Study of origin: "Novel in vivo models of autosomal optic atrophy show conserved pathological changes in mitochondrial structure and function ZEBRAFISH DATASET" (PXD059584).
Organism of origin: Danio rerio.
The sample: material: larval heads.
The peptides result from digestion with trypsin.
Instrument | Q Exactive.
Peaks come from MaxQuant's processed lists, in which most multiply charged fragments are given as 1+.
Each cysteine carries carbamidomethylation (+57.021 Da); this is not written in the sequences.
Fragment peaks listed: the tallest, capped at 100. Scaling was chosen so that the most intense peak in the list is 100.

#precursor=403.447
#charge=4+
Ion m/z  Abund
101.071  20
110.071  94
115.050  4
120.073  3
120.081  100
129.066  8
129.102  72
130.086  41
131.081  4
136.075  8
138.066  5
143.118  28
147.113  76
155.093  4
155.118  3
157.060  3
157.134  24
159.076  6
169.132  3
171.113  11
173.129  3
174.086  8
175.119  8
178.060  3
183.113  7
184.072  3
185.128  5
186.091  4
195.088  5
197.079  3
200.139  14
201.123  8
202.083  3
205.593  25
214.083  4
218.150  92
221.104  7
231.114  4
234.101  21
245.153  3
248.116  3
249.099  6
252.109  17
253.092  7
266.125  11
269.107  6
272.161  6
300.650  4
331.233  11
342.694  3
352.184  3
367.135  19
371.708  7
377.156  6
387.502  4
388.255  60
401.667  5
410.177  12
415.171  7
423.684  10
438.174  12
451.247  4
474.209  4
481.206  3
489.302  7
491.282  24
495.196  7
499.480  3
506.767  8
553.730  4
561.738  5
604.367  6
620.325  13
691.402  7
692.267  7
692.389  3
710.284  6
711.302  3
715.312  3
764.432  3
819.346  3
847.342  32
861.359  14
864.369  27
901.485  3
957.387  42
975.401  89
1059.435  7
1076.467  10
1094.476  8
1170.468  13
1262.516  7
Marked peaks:
147.11	y1 +K
218.15	y2 +A
331.23	y3 +I
388.26	y4 +G
489.30	y5 +T
245.15	y5(2+)
764.43	y7 +QF
901.49	y8 +H
451.25	y8(2+)
115.05	b2 +GG
252.11	b3 +H
367.14	b4 +D
184.07	b4(2+)
438.17	b5 +A
495.20	b6 +G
710.28	b8 +SQ
847.34	b9 +H
975.40	b10 +Q
561.74	b11(2+) +F
129.10	y1-H2O
130.09	y1-NH3
200.14	y2-H2O
201.12	y2-NH3
506.77	y9-NH3(2+)
234.10	b3-H2O
692.27	b8-H2O
415.17	b9-H2O(2+)
957.39	b10-H2O
1262.52	b13-H2O
410.18	a5
819.35	a9
129.07	AG internal
131.08	TG-CO internal
143.12	GI-CO internal
157.13	IA-CO internal
159.08	TG internal
171.11	GI internal
185.13	IA internal
195.09	GH internal
253.09	HD internal
266.13	QH internal
272.16	TGI internal
101.07	imm. Q
110.07	imm. H
120.08	imm. F
Candidates, best first: {"GGHDAGSQHQFTGIAK": "99%"}
Modifications: none; Calculated mass: 1609.7597 Da; Share of listed intensity explained: 77%; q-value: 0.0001; Measured neutral mass: 1609.759 Da; Order not shown by the fragments: S7-Q8